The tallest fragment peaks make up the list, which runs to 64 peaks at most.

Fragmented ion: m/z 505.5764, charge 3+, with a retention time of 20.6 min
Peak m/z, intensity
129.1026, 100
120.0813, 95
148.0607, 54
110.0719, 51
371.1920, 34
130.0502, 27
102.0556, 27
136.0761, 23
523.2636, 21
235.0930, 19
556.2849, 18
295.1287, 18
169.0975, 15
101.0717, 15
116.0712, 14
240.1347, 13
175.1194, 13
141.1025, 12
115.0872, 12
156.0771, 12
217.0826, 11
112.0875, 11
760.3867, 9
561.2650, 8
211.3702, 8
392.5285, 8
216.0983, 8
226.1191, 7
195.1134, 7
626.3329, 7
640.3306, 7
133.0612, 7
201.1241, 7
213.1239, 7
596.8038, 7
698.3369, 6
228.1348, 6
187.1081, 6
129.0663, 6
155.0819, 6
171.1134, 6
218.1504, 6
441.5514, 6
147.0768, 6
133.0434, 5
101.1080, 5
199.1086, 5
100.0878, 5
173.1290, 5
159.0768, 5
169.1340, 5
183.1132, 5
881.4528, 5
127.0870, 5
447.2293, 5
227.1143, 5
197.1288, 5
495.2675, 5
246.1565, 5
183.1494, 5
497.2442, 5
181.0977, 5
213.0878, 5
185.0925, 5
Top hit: KEQHPDKEEVFE
Confidence in the match: fairly high, 90%
Other possibilities: n/a
PTMs: none | Formula: C66H99N17O24 | Calculated monoisotopic mass: 1513.7049 Da | Mass error: +1.6 ppm | Bond coverage: 4 of 11 | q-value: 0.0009 | Measured neutral mass: 1513.707 Da
Interpreted peaks:
120.0813  immonium F
148.0607  y1
110.0719  immonium H
130.0502  y1-H2O
102.0556  immonium E
523.2636  b4
295.1287  y2
101.0717  immonium Q
240.1347  b2-H2O
561.2650  b9++
698.3369  int(PDKEEV)
101.1080  a1
495.2675  a4
185.0925  b3-NH3++

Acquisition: Sample origin: Macrostomum lignano. Experimental condition: strain: DV1; material: tail tissue; extract: deglycosylated. Peptides were generated by digestion with Lys-N. Recorded with HCD fragmentation (instrument: Q Exactive).